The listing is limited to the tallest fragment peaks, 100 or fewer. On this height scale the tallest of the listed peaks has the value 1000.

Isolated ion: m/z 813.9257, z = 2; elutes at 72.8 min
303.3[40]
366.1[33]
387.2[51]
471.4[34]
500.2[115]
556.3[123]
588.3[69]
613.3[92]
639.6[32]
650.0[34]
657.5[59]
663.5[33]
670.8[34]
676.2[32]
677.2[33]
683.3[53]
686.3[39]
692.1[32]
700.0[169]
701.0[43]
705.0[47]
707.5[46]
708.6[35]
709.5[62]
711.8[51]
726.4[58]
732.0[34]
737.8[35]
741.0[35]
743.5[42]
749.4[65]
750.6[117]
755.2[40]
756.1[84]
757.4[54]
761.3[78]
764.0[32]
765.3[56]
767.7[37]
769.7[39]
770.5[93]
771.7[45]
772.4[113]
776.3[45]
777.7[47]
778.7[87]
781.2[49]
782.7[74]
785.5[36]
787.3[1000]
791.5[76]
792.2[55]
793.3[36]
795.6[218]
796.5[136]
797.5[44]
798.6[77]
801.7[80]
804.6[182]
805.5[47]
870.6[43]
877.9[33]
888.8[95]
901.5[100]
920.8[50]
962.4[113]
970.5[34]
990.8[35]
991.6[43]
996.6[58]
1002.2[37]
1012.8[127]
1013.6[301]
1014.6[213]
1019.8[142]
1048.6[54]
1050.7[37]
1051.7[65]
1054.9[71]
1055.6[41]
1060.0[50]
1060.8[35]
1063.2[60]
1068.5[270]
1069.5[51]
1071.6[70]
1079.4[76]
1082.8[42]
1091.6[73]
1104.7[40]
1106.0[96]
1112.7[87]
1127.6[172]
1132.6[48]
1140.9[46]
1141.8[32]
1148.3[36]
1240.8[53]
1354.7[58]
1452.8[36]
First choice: [Carbamidomethyl]-SQNIILEDTPQGVR
Posterior probability: 0.70
Precursor neutral mass: 1625.837 Da
Peak annotations:
387.2	b3
500.2	b4
556.3	y5
613.3	b5
657.5	y6
709.5	b6-NH3
726.4	b6
772.4	y7
901.5	y8
970.5	b8
996.6	y9-H2O
1071.6	b9
1127.6	y10
1354.7	y12
1452.8	b13

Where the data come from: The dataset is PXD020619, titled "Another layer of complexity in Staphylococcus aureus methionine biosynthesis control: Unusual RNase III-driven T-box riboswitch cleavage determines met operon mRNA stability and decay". Derived from Staphylococcus aureus subsp. aureus str. Newman. Recorded for this sample: strain: Newman; material: cells; medium: chemically defined medium without methionine; treatment: methionine addition after methionine deprivation; dose: 10 mM methionine; time: 60 min after methionine addition; method: Orbitrap Elite, label-free. Protease: trypsin. Which fragmentation method? CID. The fragment scans are low resolution (about ±0.5 m/z).